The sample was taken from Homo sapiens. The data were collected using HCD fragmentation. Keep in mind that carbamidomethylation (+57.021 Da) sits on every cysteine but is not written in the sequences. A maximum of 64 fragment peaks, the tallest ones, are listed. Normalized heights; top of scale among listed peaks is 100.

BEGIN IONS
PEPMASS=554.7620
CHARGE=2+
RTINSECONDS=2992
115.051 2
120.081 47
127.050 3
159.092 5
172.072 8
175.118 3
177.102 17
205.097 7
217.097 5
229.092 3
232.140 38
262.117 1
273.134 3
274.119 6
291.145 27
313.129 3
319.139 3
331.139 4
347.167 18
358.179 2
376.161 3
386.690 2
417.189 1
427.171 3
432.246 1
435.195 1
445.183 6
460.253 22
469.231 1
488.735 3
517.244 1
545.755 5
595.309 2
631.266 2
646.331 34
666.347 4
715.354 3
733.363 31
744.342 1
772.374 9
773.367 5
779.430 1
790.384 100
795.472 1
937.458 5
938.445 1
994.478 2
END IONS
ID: GGGFGSWLDGR [high]
Explained intensity: 93%; Protein: Coiled-coil domain-containing protein 43 (CCDC43, Q96MW1); Organism: Homo sapiens; Measured neutral mass: 1107.509 Da
Identified fragments:
175.12  y1
232.14  y2
347.17  y3
460.25  y4
646.33  y5
733.36  y6
790.38  y7
937.46  y8
469.23  y8^2+
994.48  y9
115.05  b2
172.07  b3
319.14  b4
376.16  b5
715.35  y6-H2O
358.18  y6-H2O^2+
772.37  y7-H2O
773.37  y7-NH3
386.69  y7-H2O^2+
488.74  y9-H2O^2+
517.24  y10-H2O^2+
445.18  b6-H2O
631.27  b7-H2O
744.34  b8-H2O
291.15  a4
545.76  precursor-H2O^2+
177.10  int GF-CO
205.10  int GF
262.12  int GGF
274.12  int SW
313.13  int GSW-H2O
331.14  int GSW
120.08  imm. F
159.09  imm. W